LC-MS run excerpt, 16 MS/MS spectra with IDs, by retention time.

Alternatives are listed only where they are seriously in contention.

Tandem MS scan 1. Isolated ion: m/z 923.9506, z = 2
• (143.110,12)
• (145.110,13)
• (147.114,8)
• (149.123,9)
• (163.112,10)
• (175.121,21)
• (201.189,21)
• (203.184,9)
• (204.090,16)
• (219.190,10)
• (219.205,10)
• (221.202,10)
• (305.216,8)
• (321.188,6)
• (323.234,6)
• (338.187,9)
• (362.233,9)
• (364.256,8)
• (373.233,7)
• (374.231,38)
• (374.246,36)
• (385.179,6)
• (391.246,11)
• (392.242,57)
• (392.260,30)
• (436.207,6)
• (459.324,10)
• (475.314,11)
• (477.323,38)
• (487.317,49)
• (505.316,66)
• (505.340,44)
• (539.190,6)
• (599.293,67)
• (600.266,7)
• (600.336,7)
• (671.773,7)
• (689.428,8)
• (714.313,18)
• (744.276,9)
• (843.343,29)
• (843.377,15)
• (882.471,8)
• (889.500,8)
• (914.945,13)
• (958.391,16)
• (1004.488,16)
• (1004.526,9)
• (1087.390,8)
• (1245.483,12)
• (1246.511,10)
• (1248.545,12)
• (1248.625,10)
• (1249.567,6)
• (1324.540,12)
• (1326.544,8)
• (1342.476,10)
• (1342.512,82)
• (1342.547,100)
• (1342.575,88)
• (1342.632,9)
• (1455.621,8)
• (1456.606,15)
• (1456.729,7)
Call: [+304.2054]-SIPSAEDEDFNYR
P(correct): 0.99
Elemental formula: C73[13C]7H119N20[15N]O29
Monoisotopic mass: 1845.8688 Da
Bonds covered: 9 of 12
Precursor neutral mass: 1845.887 Da
Residues the ladder does not order: S4-E6, F10-N11
What each peak is: 175.121 is y1+; 338.187 is y2+; 599.293 is y4+; 714.313 is y5+; 843.377 is y6+; 958.391 is y7+; 1245.483 is y10+; 1342.547 is y11+; 671.773 is y11++; 1455.621 is y12+; 392.242 is b1+; 889.500 is b6+; 1004.526 is b7+; 1324.540 is y11-H2O+; 487.317 is b2-H2O+; 364.256 is a1+; 914.945 is parent-H2O++

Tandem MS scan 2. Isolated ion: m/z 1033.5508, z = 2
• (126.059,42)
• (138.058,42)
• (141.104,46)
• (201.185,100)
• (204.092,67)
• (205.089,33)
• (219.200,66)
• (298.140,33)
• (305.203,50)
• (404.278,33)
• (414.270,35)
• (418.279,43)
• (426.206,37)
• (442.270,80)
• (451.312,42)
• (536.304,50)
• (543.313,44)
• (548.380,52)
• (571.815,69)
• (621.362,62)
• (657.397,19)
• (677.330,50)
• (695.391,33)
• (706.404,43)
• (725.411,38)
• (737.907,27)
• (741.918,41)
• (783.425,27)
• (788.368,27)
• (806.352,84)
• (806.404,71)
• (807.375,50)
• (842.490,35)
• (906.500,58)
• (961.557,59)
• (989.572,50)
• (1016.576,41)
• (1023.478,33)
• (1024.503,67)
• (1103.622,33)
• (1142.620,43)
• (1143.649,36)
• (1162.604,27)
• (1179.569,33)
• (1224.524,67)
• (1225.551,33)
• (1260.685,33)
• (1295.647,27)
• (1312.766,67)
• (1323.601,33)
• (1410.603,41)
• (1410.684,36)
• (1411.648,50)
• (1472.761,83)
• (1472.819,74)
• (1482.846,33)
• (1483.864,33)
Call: [+304.2054]-HTISVFVGDESGMINR
P(correct): 0.90
Elemental formula: C82[13C]7H144N25[15N]O28S
Monoisotopic mass: 2065.0569 Da
Bonds covered: 7 of 15
Precursor neutral mass: 2065.087 Da
Residues the ladder does not order: S4-V5, V7-D9, S11-R16
What each peak is: 677.330 is y6+; 1410.684 is y13+; 442.270 is b1+; 543.313 is b2+; 842.490 is b5+; 989.572 is b6+; 1260.685 is b9+; 788.368 is y7-H2O+; 725.411 is b4-H2O+; 414.270 is a1+

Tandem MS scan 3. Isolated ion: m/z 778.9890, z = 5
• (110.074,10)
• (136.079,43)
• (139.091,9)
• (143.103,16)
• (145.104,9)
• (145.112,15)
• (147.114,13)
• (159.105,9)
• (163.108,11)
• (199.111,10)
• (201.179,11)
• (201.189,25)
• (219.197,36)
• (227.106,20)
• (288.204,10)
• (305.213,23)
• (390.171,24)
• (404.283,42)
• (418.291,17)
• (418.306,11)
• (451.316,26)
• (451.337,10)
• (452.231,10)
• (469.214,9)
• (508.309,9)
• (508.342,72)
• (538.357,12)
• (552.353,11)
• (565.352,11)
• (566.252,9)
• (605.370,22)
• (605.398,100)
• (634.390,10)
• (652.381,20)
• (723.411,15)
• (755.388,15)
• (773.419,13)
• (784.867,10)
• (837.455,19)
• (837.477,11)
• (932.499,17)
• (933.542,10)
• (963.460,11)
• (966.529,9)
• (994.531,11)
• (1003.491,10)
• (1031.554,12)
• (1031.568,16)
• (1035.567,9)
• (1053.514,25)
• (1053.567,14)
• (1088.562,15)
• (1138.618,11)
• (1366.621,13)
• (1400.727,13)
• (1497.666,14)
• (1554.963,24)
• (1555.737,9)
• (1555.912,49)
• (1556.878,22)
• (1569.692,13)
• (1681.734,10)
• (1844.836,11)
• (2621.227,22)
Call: [+304.2054]-VFTANESPPEQNIHFHHEMALYPEYPGK[+304.2054]
P(correct): 0.90
Elemental formula: C164[13C]14H260N44[15N]2O50S
Monoisotopic mass: 3889.9348 Da
Bonds covered: 9 of 27
Precursor neutral mass: 3889.909 Da
Residues the ladder does not order: F2-N5, P8-A20, L21-Y22, P23-Y25
What each peak is: 451.316 is y1+; 508.342 is y2+; 605.398 is y3+; 994.531 is y6+; 404.283 is b1+; 837.477 is b5+; 966.529 is b6+; 1053.567 is b7+; 2621.227 is b20+; 1003.491 is y14-NH3++; 634.390 is b3-H2O+; 305.213 is intact tag

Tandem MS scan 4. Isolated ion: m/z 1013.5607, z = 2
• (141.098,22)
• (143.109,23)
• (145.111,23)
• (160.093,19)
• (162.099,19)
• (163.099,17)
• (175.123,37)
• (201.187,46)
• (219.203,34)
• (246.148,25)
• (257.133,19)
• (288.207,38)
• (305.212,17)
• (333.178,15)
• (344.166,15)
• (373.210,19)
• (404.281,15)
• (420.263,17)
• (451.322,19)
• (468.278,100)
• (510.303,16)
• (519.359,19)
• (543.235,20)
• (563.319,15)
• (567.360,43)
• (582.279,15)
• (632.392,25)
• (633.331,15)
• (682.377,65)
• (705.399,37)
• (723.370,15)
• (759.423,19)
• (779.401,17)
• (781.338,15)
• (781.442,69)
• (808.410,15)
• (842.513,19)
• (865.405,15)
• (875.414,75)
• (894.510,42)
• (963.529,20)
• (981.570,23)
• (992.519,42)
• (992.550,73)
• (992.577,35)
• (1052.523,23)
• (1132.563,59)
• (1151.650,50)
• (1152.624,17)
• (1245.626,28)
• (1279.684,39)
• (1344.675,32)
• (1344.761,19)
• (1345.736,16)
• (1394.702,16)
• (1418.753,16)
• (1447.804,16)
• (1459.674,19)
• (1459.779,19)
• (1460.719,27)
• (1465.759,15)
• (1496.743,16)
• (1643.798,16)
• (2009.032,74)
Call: [+304.2054]-YVDVISGLPANTSTER
P(correct): 0.90
Elemental formula: C81[13C]7H144N23[15N]O30
Monoisotopic mass: 2025.0685 Da
Bonds covered: 6 of 15
Precursor neutral mass: 2025.107 Da
Residues the ladder does not order: V2-D3, G7-L8, P9-R16
What each peak is: 875.414 is y8+; 1132.563 is y11+; 1245.626 is y12+; 468.278 is b1+; 682.377 is b3+; 781.442 is b4+; 894.510 is b5+; 981.570 is b6+; 1151.650 is b8+; 963.529 is b6-H2O+; 305.212 is intact tag

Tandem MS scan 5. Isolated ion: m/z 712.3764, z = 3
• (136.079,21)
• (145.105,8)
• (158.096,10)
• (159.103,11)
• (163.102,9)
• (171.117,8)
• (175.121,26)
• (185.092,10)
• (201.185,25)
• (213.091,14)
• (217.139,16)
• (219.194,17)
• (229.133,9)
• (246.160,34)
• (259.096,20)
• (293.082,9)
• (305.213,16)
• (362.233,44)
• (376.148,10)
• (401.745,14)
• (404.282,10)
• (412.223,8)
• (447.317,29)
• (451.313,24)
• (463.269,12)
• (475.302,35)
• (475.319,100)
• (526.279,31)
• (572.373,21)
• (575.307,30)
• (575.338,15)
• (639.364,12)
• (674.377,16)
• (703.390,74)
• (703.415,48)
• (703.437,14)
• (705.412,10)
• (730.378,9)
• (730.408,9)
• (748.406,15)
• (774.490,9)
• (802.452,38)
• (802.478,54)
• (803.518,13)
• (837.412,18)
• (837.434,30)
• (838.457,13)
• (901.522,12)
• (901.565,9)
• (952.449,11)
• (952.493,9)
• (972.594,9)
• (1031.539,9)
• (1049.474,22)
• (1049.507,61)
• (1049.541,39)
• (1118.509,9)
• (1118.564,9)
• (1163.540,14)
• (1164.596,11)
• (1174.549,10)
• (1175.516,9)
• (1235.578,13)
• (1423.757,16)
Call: [+304.2054]-GIPMVVANPDYVTVEAR
P(correct): 0.99
Elemental formula: C88[13C]7H155N24[15N]O28S
Monoisotopic mass: 2134.1399 Da
Bonds covered: 13 of 16
Precursor neutral mass: 2134.107 Da
Residues the ladder does not order: P9-D10, T13-E15
What each peak is: 175.121 is y1+; 246.160 is y2+; 575.307 is y5+; 674.377 is y6+; 837.434 is y7+; 1049.541 is y9+; 362.233 is b1+; 475.319 is b2+; 572.373 is b3+; 703.415 is b4+; 802.478 is b5+; 901.565 is b6+; 972.594 is b7+; 229.133 is y2-NH3+; 447.317 is a2+; 774.490 is a5+; 305.213 is intact tag

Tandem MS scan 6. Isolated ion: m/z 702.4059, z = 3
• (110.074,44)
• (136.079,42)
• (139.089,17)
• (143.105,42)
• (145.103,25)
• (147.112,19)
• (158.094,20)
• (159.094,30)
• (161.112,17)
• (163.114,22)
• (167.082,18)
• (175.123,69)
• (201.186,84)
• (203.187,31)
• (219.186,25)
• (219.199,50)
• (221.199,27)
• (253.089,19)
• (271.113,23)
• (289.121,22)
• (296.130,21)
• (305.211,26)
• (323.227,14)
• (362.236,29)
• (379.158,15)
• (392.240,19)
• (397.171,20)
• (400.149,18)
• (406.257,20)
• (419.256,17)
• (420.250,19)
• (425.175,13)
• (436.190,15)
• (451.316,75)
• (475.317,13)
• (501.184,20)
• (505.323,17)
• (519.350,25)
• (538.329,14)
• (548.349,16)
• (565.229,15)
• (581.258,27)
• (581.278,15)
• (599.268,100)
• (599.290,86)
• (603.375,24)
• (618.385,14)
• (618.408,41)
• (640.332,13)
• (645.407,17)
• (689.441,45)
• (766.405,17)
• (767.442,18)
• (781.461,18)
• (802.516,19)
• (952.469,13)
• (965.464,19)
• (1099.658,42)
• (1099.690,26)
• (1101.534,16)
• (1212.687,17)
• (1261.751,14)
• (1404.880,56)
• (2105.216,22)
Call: [+304.2054]-TLVAIGTHDLDTLK[+304.2054]
P(correct): 0.90
Elemental formula: C80[13C]14H161N23[15N]2O28
Monoisotopic mass: 2104.2353 Da
Bonds covered: 7 of 13
Precursor neutral mass: 2104.196 Da
Residues the ladder does not order: G6-D9, L10-L13
What each peak is: 451.316 is y1+; 406.257 is b1+; 519.350 is b2+; 618.408 is b3+; 689.441 is b4+; 802.516 is b5+; 1212.687 is b9+; 2105.216 is parent+; 305.211 is intact tag

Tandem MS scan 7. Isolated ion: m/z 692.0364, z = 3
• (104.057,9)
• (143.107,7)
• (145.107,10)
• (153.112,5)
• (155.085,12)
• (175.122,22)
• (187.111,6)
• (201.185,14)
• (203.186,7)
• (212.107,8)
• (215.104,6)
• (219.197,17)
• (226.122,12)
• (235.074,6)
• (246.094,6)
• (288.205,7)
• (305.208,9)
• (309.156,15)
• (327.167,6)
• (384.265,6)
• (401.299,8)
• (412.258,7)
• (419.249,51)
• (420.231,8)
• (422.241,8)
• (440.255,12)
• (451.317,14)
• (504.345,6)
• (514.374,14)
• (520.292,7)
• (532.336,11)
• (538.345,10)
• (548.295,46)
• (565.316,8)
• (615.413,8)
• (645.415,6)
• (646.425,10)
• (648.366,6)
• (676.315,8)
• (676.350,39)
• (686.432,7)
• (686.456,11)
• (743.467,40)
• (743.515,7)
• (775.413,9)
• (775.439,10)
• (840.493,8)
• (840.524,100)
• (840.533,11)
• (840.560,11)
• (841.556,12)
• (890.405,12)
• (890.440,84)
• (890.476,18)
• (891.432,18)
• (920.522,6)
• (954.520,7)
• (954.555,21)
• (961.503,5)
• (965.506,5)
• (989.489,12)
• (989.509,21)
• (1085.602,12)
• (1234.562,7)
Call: [+304.2054]-NEQVDVMNPGATLILR
P(correct): 0.99
Elemental formula: C82[13C]7H152N25[15N]O28S
Monoisotopic mass: 2073.1195 Da
Bonds covered: 14 of 15
Precursor neutral mass: 2073.087 Da
Residues the ladder does not order: none
What each peak is: 175.122 is y1+; 288.205 is y2+; 514.374 is y4+; 615.413 is y5+; 686.456 is y6+; 743.467 is y7+; 840.533 is y8+; 954.555 is y9+; 1085.602 is y10+; 419.249 is b1+; 548.295 is b2+; 676.350 is b3+; 775.413 is b4+; 890.440 is b5+; 989.509 is b6+; 384.265 is y3-NH3+; 412.258 is y8-NH3++; 520.292 is a2+; 648.366 is a3+; 305.208 is intact tag

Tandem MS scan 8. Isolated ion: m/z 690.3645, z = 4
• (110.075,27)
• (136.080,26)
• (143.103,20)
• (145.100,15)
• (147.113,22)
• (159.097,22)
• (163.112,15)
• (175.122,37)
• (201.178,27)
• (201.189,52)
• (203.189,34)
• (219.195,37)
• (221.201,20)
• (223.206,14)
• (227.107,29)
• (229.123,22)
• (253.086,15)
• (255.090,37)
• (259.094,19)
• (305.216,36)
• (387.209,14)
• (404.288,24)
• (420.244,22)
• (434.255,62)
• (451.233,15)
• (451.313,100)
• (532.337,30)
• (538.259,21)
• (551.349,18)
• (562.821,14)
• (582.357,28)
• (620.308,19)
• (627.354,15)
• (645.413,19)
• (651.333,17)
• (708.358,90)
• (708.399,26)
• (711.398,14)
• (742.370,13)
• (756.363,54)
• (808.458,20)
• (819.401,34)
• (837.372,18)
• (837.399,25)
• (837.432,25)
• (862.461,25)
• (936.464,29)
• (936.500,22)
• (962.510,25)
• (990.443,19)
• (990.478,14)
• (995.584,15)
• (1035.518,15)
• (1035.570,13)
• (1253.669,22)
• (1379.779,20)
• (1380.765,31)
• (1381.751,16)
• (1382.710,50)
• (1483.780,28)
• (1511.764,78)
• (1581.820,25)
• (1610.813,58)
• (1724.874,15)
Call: [+304.2054]-EK[+304.2054]EEEEEVLVVEGISFER
P(correct): 0.99
Elemental formula: C107[13C]14H196N28[15N]2O42
Monoisotopic mass: 2757.4534 Da
Bonds covered: 15 of 17
Precursor neutral mass: 2757.429 Da
Residues the ladder does not order: K2-E3, F16-E17
What each peak is: 175.122 is y1+; 451.233 is y3+; 538.259 is y4+; 651.333 is y5+; 708.358 is y6+; 837.399 is y7+; 936.464 is y8+; 1035.518 is y9+; 434.255 is b1+; 995.584 is b3+; 562.821 is b4++; 1253.669 is b5+; 627.354 is b5++; 1382.710 is b6+; 1511.764 is b7+; 1610.813 is b8+; 862.461 is b9++; 819.401 is y7-H2O+

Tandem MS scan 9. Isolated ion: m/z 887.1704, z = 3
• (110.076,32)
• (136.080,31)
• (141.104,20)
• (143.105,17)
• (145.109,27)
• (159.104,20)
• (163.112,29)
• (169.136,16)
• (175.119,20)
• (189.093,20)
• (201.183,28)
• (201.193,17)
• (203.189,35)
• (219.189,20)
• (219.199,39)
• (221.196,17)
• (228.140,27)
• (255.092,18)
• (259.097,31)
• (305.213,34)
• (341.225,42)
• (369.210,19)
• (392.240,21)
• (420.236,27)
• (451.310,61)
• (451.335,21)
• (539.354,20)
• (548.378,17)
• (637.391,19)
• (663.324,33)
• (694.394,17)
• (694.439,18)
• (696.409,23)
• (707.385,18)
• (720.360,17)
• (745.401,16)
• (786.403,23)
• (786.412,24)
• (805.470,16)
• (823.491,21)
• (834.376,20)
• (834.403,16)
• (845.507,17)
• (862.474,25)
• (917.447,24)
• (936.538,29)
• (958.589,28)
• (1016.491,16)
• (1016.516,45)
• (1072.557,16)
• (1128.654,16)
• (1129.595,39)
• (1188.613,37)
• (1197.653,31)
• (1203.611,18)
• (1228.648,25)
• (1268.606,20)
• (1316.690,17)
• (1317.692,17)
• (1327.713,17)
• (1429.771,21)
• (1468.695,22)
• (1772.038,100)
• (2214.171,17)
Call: [+304.2054]-DQDGNVTGLIGVLHLEGSVK[+304.2054]
P(correct): 0.90
Elemental formula: C102[13C]14H195N31[15N]2O37
Monoisotopic mass: 2658.4802 Da
Bonds covered: 9 of 19
Precursor neutral mass: 2658.489 Da
Residues the ladder does not order: Q2-D3, V6-I10, G11-H14, G17-V19
What each peak is: 451.310 is y1+; 694.439 is y4+; 823.491 is y5+; 420.236 is b1+; 663.324 is b3+; 720.360 is b4+; 834.376 is b5+; 1317.692 is b10+; 862.474 is b14++; 805.470 is y5-H2O+; 1016.491 is b7-H2O+; 392.240 is a1+; 305.213 is intact tag

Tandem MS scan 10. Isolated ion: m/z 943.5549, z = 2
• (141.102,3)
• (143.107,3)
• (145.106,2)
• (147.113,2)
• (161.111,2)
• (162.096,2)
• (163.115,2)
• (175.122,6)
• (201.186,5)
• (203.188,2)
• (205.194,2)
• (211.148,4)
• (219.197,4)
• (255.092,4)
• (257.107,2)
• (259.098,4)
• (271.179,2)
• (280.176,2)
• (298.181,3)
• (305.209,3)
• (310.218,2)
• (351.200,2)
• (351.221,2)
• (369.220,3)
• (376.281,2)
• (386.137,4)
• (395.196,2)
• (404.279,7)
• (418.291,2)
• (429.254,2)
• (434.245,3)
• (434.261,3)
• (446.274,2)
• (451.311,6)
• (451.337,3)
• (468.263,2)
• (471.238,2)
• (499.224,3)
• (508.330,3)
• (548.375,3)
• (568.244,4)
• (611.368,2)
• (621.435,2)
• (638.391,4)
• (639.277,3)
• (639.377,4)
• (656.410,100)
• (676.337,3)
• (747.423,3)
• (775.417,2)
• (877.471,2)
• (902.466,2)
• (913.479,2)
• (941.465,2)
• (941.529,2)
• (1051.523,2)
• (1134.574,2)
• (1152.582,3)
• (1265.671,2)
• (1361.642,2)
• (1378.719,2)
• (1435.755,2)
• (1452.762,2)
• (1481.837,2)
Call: [+304.2054]-EQNVFETLIGK[+304.2054]
P(correct): 0.90
Elemental formula: C71[13C]14H140N20[15N]2O25
Monoisotopic mass: 1885.0770 Da
Bonds covered: 8 of 10
Precursor neutral mass: 1885.095 Da
Residues the ladder does not order: Q2-N3, F5-E6
What each peak is: 451.311 is y1+; 508.330 is y2+; 621.435 is y3+; 434.261 is b1+; 676.337 is b3+; 775.417 is b4+; 1051.523 is b6+; 1152.582 is b7+; 1265.671 is b8+; 1378.719 is b9+; 1435.755 is b10+; 1134.574 is b7-H2O+; 747.423 is a4+; 305.209 is intact tag

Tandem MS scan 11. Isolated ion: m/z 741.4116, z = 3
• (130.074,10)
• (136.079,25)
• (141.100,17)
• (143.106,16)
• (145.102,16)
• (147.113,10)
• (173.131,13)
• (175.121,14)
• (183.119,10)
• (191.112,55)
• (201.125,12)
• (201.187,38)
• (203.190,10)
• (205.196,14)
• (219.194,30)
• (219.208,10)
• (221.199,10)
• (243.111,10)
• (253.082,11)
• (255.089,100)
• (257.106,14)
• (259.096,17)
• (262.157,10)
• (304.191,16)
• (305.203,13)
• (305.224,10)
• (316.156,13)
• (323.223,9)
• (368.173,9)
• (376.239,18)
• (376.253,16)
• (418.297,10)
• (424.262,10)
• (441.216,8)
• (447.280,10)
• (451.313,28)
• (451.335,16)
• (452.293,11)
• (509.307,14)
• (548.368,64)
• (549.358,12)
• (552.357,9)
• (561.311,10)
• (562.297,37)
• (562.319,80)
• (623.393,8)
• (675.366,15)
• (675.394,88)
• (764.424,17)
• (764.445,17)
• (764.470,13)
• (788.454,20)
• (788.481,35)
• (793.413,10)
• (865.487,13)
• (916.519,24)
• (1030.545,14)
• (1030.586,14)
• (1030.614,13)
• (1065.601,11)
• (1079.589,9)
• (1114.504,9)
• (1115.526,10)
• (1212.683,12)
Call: [+304.2054]-AADLLQNLSLDSEPK[+304.2054]
P(correct): 0.99
Elemental formula: C83[13C]14H164N24[15N]2O32
Monoisotopic mass: 2221.2415 Da
Bonds covered: 10 of 14
Precursor neutral mass: 2221.213 Da
Residues the ladder does not order: Q6-N7, S9-D11, S12-E13
What each peak is: 451.313 is y1+; 548.368 is y2+; 764.445 is y4+; 1079.589 is y7+; 376.253 is b1+; 447.280 is b2+; 562.319 is b3+; 675.394 is b4+; 788.481 is b5+; 1030.586 is b7+; 1212.683 is b9-H2O+

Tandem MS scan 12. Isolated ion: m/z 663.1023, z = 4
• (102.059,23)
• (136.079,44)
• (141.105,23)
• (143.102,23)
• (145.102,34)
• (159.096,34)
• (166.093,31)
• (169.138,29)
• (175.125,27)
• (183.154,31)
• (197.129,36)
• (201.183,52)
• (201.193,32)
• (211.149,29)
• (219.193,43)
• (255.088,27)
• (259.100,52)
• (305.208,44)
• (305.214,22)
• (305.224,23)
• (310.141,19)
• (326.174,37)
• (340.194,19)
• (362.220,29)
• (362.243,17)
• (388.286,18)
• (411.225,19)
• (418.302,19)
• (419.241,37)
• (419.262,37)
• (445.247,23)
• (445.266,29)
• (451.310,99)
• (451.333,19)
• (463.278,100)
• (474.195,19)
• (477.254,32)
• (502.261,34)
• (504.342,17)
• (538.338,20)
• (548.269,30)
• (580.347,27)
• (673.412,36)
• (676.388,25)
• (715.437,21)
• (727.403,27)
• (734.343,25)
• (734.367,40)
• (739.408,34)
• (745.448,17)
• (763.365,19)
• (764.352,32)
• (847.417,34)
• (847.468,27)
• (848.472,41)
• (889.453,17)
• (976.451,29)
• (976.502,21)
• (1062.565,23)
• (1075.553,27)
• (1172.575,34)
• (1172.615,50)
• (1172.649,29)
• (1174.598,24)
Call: [+304.2054]-GTPLEDQK[+304.2054]PVEIWEMIR
P(correct): 0.90
Elemental formula: C105[13C]14H193N29[15N]2O34S
Monoisotopic mass: 2648.4457 Da
Bonds covered: 7 of 16
Precursor neutral mass: 2648.380 Da
Residues the ladder does not order: G1-T2, P3-L4, E5-K8, E11-I12, W13-E14, M15-R17
What each peak is: 419.241 is y3+; 734.367 is y5+; 976.502 is y7+; 1075.553 is y8+; 1172.615 is y9+; 463.278 is b2+; 673.412 is b4+; 445.266 is b2-H2O+

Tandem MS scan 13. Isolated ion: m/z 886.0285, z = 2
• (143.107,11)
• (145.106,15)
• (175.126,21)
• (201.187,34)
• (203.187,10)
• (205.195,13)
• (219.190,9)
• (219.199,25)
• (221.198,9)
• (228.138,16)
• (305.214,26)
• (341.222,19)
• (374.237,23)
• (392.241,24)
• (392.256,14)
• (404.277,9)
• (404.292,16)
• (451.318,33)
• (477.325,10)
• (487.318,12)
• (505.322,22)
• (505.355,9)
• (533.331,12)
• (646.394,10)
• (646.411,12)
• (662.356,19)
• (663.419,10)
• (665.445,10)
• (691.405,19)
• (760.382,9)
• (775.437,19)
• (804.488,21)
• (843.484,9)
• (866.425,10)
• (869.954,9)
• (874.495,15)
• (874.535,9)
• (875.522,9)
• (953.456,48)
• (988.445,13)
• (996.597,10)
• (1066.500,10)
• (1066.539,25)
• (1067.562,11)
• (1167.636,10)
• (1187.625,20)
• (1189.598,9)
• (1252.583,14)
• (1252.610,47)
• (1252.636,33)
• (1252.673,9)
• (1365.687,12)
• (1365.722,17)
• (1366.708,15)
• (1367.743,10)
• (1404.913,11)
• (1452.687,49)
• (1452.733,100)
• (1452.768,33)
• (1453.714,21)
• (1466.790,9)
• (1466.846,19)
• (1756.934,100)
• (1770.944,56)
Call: [+304.2054]-VEELVMTTLK[+304.2054]
P(correct): 0.90
Elemental formula: C65[13C]14H139N17[15N]2O23S
Monoisotopic mass: 1770.0422 Da
Bonds covered: 7 of 9
Precursor neutral mass: 1770.042 Da
Residues the ladder does not order: M6-T7, T8-L9
What each peak is: 451.318 is y1+; 665.445 is y3+; 996.597 is y6+; 1367.743 is y9+; 404.277 is b1+; 533.331 is b2+; 662.356 is b3+; 775.437 is b4+; 874.535 is b5+; 505.322 is a2+

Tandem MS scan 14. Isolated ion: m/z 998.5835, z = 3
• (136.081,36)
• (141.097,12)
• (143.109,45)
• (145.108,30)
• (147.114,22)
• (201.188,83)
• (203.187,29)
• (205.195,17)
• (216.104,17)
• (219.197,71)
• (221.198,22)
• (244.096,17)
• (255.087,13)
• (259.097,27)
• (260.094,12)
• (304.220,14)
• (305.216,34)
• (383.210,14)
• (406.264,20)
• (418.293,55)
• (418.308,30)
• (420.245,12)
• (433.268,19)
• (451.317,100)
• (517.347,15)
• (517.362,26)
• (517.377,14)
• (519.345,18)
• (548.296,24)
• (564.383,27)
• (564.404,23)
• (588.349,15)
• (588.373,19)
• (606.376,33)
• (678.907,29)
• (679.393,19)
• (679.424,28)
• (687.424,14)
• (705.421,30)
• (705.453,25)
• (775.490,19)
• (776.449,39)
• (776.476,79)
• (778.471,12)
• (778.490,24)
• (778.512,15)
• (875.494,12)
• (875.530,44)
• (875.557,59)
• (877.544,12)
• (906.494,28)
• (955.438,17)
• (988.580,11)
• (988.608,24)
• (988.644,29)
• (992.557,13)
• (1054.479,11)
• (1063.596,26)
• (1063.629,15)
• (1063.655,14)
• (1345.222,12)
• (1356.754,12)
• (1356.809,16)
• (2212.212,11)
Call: [+304.2054]-LVTYLETAVEVDPERPVLVDK[+304.2054]
P(correct): 0.85
Elemental formula: C122[13C]14H225N31[15N]2O41
Monoisotopic mass: 2992.6946 Da
Bonds covered: 5 of 20
Precursor neutral mass: 2992.729 Da
Residues the ladder does not order: T3-D12, P13-V17, L18-D20
What each peak is: 451.317 is y1+; 778.490 is y4+; 1356.809 is y9+; 678.907 is y9++; 418.293 is b1+; 517.362 is b2+; 992.557 is parent-H2O+++
Apparently also in the isolation window: [+304.2054]-TLSVAVINESGDINTIADVVDLK[+304.2054] [z=3] - 519.345 is b2+; 606.376 is b3+; 679.424 is y3+; 776.476 is b5+; 1063.629 is y7+

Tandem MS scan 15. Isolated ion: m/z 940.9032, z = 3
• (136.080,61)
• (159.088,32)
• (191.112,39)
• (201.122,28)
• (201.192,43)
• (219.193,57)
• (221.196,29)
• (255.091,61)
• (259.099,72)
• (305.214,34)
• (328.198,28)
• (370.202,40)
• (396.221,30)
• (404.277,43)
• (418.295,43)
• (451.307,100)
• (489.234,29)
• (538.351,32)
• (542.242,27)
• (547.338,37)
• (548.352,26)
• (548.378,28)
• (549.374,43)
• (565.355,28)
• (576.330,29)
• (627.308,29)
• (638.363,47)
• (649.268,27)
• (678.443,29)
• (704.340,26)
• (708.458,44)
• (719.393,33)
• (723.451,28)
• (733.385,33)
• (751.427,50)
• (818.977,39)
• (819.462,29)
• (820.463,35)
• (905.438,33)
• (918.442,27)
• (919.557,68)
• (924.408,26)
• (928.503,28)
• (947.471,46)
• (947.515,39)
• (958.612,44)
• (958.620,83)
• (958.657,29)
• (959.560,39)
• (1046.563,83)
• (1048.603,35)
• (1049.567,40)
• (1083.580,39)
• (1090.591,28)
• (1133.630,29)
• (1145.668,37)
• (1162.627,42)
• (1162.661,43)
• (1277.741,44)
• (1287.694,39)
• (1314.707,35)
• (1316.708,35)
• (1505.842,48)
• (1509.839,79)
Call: [+304.2054]-LFSPAVENILVLDFPPTIVK[+304.2054]
P(correct): 0.90
Elemental formula: C121[13C]14H218N28[15N]2O34
Monoisotopic mass: 2819.6662 Da
Bonds covered: 6 of 19
Precursor neutral mass: 2819.688 Da
Residues the ladder does not order: S3-V6, I9-F14, P15-K20
What each peak is: 958.620 is y6+; 418.295 is b1+; 565.355 is b2+; 919.557 is b6+; 1048.603 is b7+; 1162.627 is b8+

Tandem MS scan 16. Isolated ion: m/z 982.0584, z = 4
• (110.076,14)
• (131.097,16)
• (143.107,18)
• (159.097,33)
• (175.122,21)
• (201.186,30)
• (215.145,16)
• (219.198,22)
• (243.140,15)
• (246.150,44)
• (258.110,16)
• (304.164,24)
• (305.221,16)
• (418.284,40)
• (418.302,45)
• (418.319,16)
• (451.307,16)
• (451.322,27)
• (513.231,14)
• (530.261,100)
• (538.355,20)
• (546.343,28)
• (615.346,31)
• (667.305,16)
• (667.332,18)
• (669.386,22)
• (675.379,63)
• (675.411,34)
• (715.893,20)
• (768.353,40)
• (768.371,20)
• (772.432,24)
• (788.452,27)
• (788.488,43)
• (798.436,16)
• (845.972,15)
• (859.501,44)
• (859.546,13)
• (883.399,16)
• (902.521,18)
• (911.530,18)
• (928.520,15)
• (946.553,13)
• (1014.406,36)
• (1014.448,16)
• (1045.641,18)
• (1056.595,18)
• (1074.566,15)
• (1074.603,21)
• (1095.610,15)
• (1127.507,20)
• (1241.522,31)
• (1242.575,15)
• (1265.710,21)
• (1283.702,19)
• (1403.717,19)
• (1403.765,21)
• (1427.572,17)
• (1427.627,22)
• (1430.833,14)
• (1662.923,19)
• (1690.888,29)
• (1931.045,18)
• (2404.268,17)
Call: [+304.2054]-LIGGTLADHTFLFLGAGEAGTGIAELIALEMSK[+304.2054]
P(correct): 0.90
Elemental formula: C164[13C]14H290N42[15N]2O52S
Monoisotopic mass: 3924.1532 Da
Bonds covered: 13 of 32
Precursor neutral mass: 3924.204 Da
Residues the ladder does not order: I2-L6, A7-T10, G15-G22, I23-A28
What each peak is: 451.322 is y1+; 538.355 is y2+; 669.386 is y3+; 798.436 is y4+; 911.530 is y5+; 418.302 is b1+; 859.546 is b6+; 1283.702 is b10+; 715.893 is b11++; 772.432 is b12++; 845.972 is b13++; 902.521 is b14++; 2404.268 is b22+; 1662.923 is y13-NH3+; 1265.710 is b10-H2O+

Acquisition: Biological source: Arachis hypogaea. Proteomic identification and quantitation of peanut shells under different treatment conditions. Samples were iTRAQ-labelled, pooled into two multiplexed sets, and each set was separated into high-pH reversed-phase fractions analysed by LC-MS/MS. Sample details: run type: fraction series; material: shell; extract: high-pH reversed-phase peptide fraction; itraq channels: mixed treatment conditions. For digestion, trypsin was used. Instrument | TripleTOF 5600.